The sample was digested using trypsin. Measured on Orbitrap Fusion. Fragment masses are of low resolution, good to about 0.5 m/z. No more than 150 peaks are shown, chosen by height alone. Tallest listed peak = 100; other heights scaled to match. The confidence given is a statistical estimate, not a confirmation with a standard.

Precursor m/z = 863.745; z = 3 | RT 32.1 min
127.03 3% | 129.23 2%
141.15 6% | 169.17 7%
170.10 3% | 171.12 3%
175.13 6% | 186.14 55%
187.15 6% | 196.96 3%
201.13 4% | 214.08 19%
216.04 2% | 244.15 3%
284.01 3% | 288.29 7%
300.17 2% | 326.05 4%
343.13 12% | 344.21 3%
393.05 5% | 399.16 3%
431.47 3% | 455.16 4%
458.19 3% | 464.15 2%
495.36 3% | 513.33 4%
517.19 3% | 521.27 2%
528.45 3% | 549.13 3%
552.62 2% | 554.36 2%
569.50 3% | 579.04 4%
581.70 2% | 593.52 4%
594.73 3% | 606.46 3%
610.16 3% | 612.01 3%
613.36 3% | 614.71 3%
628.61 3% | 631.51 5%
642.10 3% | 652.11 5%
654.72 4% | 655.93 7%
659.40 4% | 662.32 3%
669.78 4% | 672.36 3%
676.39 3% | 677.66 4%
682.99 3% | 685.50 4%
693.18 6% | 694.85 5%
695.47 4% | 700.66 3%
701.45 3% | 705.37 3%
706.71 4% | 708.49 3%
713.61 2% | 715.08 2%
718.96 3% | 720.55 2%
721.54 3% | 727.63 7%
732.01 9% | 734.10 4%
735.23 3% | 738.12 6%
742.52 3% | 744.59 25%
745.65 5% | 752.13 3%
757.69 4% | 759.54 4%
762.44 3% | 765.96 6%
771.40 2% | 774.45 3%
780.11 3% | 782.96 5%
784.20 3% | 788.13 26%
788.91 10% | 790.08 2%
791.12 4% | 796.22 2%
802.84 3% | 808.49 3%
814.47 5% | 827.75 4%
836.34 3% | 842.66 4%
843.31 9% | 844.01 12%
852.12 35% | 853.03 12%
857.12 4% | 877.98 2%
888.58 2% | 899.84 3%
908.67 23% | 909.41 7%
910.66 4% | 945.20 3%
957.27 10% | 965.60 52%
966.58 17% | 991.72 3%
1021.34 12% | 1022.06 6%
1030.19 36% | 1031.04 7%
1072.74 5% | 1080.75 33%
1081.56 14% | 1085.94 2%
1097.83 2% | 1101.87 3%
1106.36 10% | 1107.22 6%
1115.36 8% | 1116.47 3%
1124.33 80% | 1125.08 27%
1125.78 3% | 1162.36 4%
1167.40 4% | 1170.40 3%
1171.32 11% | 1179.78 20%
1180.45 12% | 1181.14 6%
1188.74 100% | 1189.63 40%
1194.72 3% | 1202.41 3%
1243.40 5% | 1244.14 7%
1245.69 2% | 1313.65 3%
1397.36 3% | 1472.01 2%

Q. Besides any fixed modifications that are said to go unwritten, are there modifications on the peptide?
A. No, none to report.

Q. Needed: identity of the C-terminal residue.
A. That is arginine (R).

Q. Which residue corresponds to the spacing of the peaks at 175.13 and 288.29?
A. They sit 113.16 apart, and that matches leucine or isoleucine (L/I) (residue mass 113.08).

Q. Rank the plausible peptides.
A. NVESTENLQSPESANWTREEIR
Conf.: 0.99

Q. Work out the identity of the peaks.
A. 175.13 -> y_1, 186.14 -> a_2, 214.08 -> b_2, 288.29 -> y_2, 343.13 -> b_3, 744.59 -> y_12++, 774.45 -> b_7, 788.13 -> y_13++, 843.31 -> y_14-H2O++ or y_14-NH3++, 852.12 -> y_14++, 908.67 -> y_15++, 965.60 -> y_16++, 1021.34 -> y_17-H2O++ or y_17-NH3++, 1030.19 -> y_17++, 1080.75 -> y_18++, 1124.33 -> y_19++, 1179.78 -> y_20-H2O++, 1188.74 -> y_20++

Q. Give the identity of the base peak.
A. m/z 1188.74 is due to y_20++, that is, the last 20 residues (ESTENLQSPESANWTREEIR), charge 2+.